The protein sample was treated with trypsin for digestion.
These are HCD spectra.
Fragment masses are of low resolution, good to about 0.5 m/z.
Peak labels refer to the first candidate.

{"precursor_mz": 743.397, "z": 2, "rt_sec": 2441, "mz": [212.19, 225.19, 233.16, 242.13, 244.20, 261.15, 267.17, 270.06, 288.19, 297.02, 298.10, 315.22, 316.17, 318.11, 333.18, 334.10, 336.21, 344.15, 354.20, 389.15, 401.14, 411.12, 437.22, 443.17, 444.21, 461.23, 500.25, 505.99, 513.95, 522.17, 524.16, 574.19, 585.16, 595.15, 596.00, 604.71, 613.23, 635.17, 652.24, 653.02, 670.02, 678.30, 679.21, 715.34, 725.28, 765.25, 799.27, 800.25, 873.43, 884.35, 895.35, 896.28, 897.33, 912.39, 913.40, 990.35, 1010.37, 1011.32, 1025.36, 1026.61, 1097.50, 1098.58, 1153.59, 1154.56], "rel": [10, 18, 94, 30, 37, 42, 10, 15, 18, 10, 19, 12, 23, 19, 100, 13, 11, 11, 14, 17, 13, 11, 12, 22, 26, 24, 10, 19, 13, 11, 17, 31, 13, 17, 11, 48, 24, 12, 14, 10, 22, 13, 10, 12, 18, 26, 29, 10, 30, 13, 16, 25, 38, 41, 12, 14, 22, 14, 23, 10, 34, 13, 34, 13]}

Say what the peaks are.
- a2, 233.16
- b2, 261.15
- y2, 333.18
- b3, 389.15
- y7(2+), 437.22
- y3-18, 443.17
- y3, 461.23
- y4, 574.19
- a5, 585.16
- b5-18, 595.15
- b5, 613.23
- y11(2+), 670.02
- b6-17, 725.28
- b7, 799.27
- b7 M+1, 800.25
- y7, 873.43
- a8, 884.35
- b8-17, 895.35
- b8, 912.39
- b8 M+1, 913.40
- y8, 1010.37
- y8 M+1, 1011.32
- y9, 1097.50
- y9 M+1, 1098.58
- b10, 1153.59
- b10 M+1, 1154.56

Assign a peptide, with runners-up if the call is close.
FLQSHEGILQWK (0.99)

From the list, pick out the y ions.
y2, y3, y4, y7, y8, y9 and y11.